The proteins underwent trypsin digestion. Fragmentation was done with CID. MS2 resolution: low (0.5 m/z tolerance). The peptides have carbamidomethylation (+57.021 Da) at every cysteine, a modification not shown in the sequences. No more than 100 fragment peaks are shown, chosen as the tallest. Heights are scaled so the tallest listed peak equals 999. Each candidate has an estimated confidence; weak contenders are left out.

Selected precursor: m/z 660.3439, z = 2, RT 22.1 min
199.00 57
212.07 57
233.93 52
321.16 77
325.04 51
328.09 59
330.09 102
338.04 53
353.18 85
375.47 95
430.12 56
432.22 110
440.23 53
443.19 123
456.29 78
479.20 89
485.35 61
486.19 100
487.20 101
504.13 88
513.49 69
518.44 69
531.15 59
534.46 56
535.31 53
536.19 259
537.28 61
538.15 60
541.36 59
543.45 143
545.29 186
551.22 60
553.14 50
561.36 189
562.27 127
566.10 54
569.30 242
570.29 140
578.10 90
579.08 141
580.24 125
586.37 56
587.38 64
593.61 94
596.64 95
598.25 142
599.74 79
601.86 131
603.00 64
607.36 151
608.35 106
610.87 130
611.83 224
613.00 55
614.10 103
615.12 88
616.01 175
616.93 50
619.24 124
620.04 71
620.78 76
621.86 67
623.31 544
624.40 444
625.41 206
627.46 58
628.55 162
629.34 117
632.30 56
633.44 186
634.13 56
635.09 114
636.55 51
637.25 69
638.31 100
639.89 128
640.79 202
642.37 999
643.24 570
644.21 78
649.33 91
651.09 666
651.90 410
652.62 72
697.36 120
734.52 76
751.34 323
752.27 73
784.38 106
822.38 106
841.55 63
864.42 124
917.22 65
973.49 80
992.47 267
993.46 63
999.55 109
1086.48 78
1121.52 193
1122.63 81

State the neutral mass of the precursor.
Evaluating 2 × (m/z − 1.00728) gives 1318.673 Da.

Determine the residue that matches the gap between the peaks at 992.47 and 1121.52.
Observed 129.05, residue mass 129.04, matched to glutamate (E).

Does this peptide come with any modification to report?
No modification to report.

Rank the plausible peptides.
1. VVEQLQSGSASSK, firm

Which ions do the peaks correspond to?
y3 321.16, b3 328.09, b4 456.29, y5 479.20, y6 536.19, y6 isotope 537.28, a5 541.36, b5-H2O 551.22, y11(2+) 561.36, b5 569.30, y12(2+) 610.87, y7 623.31, precursor-H2O(2+) 651.09, b6 697.36, y8 751.34, y8 isotope 752.27, b7 784.38, b8 841.55, y9 864.42, y10 992.47, y10 isotope 993.46, b10 999.55, b11 1086.48, y11 1121.52, y11 isotope 1122.63